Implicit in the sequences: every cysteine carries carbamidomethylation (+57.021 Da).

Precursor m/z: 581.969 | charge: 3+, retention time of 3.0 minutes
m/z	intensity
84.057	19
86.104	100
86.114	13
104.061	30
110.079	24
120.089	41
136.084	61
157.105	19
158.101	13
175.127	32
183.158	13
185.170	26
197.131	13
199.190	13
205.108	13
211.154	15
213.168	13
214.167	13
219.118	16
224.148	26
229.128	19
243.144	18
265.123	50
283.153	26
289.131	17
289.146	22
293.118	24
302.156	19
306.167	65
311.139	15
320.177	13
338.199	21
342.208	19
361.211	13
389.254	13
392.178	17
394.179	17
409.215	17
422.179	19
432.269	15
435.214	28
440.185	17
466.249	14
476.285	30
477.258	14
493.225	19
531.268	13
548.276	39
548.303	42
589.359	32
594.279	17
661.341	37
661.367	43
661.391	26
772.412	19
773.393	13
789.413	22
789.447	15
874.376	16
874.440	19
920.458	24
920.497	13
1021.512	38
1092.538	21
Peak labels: 306.167 y2, 661.367 y5, 548.276 y4, 1021.512 y8, 435.214 y3, 185.170 a2, 920.458 y7, 789.413 y6, 1092.538 y9, 157.105 y1-H2O, 772.412 y6-NH3, 342.208 b3, 440.185 EYF internal, 289.131 y2-NH3, 392.178 VEY internal, 531.268 y4-NH3, 213.168 b2
Proposed peptide: IVEYFATMQLLEMR
ID confidence: 0.99
Modified residues: none
Chemical formula: C79H126N18O22S2
Backbone bonds with an ion: 10 of 13
Protein: Lon protease (lon, P55995)
Location: 334-347
Taxon: Helicobacter pylori
Measured neutral mass: 1742.885 Da

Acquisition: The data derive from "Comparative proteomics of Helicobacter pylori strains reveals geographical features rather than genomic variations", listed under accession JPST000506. Experimental condition: organism: Helicobacter pylori. Protease used: trypsin.